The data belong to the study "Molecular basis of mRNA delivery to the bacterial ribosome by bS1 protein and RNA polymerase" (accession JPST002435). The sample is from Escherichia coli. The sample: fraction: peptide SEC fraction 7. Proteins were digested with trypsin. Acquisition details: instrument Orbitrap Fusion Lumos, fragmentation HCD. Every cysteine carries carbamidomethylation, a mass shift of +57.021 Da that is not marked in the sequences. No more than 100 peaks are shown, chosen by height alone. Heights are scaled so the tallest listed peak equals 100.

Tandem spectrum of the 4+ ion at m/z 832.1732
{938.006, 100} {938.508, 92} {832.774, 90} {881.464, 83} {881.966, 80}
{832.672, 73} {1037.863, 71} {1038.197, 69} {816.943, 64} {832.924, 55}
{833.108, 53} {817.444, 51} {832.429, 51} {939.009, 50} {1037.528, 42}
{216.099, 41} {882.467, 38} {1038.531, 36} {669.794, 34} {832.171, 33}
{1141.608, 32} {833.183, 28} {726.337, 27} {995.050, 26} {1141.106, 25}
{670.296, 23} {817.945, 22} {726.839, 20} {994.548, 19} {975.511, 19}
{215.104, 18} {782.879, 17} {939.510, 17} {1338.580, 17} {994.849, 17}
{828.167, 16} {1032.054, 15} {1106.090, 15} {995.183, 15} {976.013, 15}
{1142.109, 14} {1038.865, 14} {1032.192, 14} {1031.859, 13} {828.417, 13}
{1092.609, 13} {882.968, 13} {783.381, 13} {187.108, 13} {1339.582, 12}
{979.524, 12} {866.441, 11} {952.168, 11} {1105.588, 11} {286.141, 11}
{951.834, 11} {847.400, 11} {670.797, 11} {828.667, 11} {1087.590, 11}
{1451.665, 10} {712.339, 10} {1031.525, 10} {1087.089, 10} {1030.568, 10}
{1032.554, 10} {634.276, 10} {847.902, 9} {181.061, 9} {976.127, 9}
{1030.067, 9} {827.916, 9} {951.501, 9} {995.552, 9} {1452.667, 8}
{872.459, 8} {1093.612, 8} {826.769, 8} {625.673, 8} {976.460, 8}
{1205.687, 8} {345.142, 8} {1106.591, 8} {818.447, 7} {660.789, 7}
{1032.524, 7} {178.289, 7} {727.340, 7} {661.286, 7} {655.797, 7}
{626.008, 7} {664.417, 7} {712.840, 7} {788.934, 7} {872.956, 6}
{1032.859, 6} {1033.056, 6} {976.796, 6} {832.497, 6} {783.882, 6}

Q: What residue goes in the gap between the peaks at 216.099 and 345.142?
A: Gap of 129.043 observed, consistent with residue mass 129.043 for glutamate (E).

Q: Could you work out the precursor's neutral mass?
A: Neutral mass: 3324.664 Da; formula: (m/z − 1.00728) × 4.

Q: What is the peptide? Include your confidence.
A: SQEEFFHTFNALLEGNQQIILTSDRYPK
Confidence: 0.99

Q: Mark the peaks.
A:
y(7) 866.44
y(8) 979.52
y(9) 1092.61
y(10) 1205.69
y(14) 2+ 816.94
y(15) 2+ 881.46
y(16) 2+ 938.01
y(16) 3+ 625.67
y(17) 2+ 994.55
y(18) 2+ 1030.07
y(19) 2+ 1087.09
y(24) 3+ 951.50
y(26) 3+ 1037.53
b(2) 216.10
b(3) 345.14
b(10) 2+ 634.28
b(11) 1338.58
b(11) 2+ 669.79
b(12) 1451.67
b(12) 2+ 726.34
b(13) 2+ 782.88
b(14) 2+ 847.40
y(15)-H2O 2+ 872.46
b(11)-H2O 2+ 660.79
parent-NH3 4+ 827.92
parent 4+ 832.17
y(16) 3+ iso1 626.01
b(11)-H2O 2+ iso1 661.29
b(11) 2+ iso1 670.30
b(11) 2+ iso2 670.80
b(12) 2+ iso1 726.84
b(12) 2+ iso2 727.34
b(13) 2+ iso1 783.38
b(13) 2+ iso2 783.88
y(14) 2+ iso1 817.44
y(14) 2+ iso2 817.95
y(14) 2+ iso3 818.45
parent-NH3 4+ iso1 828.17
parent-NH3 4+ iso2 828.42
parent-NH3 4+ iso3 828.67
parent 4+ iso1 832.43
parent 4+ iso2 832.67
parent 4+ iso3 832.92
b(14) 2+ iso1 847.90
y(15)-H2O 2+ iso1 872.96
y(15) 2+ iso1 881.97
y(15) 2+ iso2 882.47
y(15) 2+ iso3 882.97
y(16) 2+ iso1 938.51
y(16) 2+ iso2 939.01
y(16) 2+ iso3 939.51
y(24) 3+ iso1 951.83
y(24) 3+ iso2 952.17
y(17) 2+ iso1 995.05
y(17) 2+ iso2 995.55
y(18) 2+ iso1 1030.57
y(26) 3+ iso1 1037.86
y(26) 3+ iso2 1038.20
y(26) 3+ iso3 1038.53
y(19) 2+ iso1 1087.59
y(9) iso1 1093.61
b(11) iso1 1339.58
b(12) iso1 1452.67